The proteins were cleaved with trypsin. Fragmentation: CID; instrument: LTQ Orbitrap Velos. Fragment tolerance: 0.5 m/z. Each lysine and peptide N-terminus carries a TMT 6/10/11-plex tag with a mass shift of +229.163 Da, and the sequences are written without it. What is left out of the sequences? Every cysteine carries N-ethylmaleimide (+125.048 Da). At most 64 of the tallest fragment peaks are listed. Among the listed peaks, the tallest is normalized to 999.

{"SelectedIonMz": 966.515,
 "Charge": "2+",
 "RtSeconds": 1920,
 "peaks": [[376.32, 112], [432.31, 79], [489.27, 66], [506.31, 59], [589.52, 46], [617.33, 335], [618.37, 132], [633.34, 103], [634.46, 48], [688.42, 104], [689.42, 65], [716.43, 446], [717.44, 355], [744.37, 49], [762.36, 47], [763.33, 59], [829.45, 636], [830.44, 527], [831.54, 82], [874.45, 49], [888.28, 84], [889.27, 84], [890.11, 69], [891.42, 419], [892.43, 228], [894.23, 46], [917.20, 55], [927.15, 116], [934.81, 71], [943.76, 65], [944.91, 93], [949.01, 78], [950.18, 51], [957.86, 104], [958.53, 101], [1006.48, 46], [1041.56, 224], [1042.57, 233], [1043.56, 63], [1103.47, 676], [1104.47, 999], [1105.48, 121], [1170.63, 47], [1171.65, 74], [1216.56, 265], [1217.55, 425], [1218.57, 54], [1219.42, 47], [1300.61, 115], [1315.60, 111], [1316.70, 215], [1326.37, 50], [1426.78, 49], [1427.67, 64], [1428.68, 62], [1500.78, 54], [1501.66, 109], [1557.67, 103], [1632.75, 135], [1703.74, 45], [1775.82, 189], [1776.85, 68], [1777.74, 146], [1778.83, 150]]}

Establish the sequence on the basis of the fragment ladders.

The precursor is at m/z 966.515, its charge is 2+, and its neutral mass is 1931.015 Da.

y series, reading in from the C-terminus, initial value water plus a proton (19.018):
y1 376.32: +357.30 = K(+229.16)
y3 633.34: +257.02 = possibly A + W, or E + Q, or R + T
y4 762.36: +129.02 = E
y5 891.42: +129.06 = E
y6 1006.48: +115.06 = D
y7 1103.47: +96.99 = P
y8 1216.56: +113.09 = L/I
y9 1315.60: +99.04 = V
y11 1500.78: +185.18 = possibly A + N, or G + Q
From the last y ion to the whole peptide (MH+): 431.24 = possibly A + M, or D + S, or T + T, after taking off the terminal +229.16

The b-ion series, read from the N-terminus, with a start of 1.007 (one proton):
b2 432.31: +431.30 = possibly A + M, or D + S, or T + T, after taking off the terminal +229.16
b3 489.27: +56.96 = G
b4 617.33: +128.06 = Q
b5 716.43: +99.10 = V
b6 829.45: +113.02 = L/I
b8 1041.56: +212.11 = possibly D + P, or L/I + V
b9 1170.63: +129.07 = E
b11 1427.67: +257.04 = possibly A + W, or E + Q, or R + T
Spacing between the final b ion and MH+ minus water: 486.34 = possibly E + K(+229.16)

b 1427.67 plus y 633.34 differs from the neutral mass plus two protons by 127.98 = Q
b 1427.67 plus y 376.32 differs from the neutral mass plus two protons by 129.04 = E

From these steps alone: <431.30>GQVLPDEEQEK. L is written for L/I.

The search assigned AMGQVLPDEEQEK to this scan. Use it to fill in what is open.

Gap 431.30 -> (tmt)-AM (431.241)
Whole peptide: calculated 1931.008 Da, measured 1931.015.

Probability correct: 99%
Ions assigned: 376.32 y1, 633.34 y3, 762.36 y4, 891.42 y5, 1006.48 y6, 1103.47 y7, 1216.56 y8, 1315.60 y9, 1500.78 y11, 432.31 b2, 489.27 b3, 617.33 b4, 716.43 b5, 829.45 b6, 1041.56 b8, 1170.63 b9, 1427.67 b11, 744.37 y4-H2O, 874.45 y5-NH3, 1426.78 y10-NH3, 688.42 a5, 618.37 b4 isotope, 634.46 y3 isotope, 892.43 y5 isotope, 1428.68 b11 isotope